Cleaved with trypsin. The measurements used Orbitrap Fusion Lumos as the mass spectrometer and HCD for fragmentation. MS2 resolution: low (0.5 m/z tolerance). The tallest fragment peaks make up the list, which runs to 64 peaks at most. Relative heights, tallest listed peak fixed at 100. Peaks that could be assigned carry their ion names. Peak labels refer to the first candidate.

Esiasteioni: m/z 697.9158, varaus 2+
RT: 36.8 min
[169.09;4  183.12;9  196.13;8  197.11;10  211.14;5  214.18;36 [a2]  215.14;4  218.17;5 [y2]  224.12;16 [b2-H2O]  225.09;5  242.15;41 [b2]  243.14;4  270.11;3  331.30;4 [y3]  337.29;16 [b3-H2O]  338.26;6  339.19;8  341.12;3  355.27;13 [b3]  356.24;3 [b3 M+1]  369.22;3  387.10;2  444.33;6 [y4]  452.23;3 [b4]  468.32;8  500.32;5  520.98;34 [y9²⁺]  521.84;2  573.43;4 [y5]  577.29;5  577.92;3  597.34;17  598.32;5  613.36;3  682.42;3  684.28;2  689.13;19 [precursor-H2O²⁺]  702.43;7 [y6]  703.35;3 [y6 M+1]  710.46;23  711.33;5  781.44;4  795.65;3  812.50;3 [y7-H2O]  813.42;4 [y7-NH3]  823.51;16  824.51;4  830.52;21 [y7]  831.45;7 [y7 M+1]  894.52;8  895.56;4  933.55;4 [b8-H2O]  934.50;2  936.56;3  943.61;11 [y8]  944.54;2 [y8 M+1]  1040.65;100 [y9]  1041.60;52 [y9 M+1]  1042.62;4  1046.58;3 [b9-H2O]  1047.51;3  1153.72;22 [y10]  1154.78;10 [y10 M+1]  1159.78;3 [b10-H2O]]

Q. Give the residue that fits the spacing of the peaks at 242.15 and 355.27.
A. The spacing comes out at 113.12. That corresponds to leucine or isoleucine (L/I), residue mass 113.08.

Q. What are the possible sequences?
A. QIIPIQEEILAK (confidence 99%)

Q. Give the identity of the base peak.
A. m/z 1040.65, ion y9, the last 9 residues (PIQEEILAK), charge 1+.